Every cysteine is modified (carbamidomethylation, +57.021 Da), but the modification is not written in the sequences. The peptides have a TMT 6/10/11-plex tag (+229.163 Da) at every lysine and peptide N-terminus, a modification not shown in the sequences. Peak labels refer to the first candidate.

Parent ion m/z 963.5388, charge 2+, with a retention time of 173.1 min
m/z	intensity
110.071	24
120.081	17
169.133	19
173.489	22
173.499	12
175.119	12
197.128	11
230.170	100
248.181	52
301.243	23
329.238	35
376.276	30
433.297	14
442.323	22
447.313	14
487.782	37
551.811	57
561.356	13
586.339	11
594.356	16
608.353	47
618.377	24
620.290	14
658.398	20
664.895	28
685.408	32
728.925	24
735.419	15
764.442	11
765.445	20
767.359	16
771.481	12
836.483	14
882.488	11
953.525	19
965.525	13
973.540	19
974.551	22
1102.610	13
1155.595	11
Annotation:
y1: 376.276
y2: 433.297
y3: 561.356
y5: 735.419
y6: 882.488
y7: 953.525
y9: 1155.595
b1: 329.238
b2: 442.323
b4: 658.398
b5: 771.481
b7: 973.540
a1: 301.243
immonium F: 120.081
intact tag: 230.170
b7 13C: 974.551
Best hit: VISELSDAFSSQGK
Reliability: 0.90
Modified residues: only the fixed ones
Elemental formula: C79[13C]8H142N18[15N]2O28
Precursor mass error: +6.2 ppm
Bond coverage: 10 of 13
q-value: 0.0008
Measured neutral mass: 1925.063 Da
Order not shown by the fragments: S3-E4, S6-D7

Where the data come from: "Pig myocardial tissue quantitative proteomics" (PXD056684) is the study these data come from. Species of origin: Sus scrofa domesticus. Recorded for this sample: strain: Large White; material: myocardial tissue. Protease used: trypsin. Fragmentation was carried out by HCD, with Orbitrap Fusion as the instrument.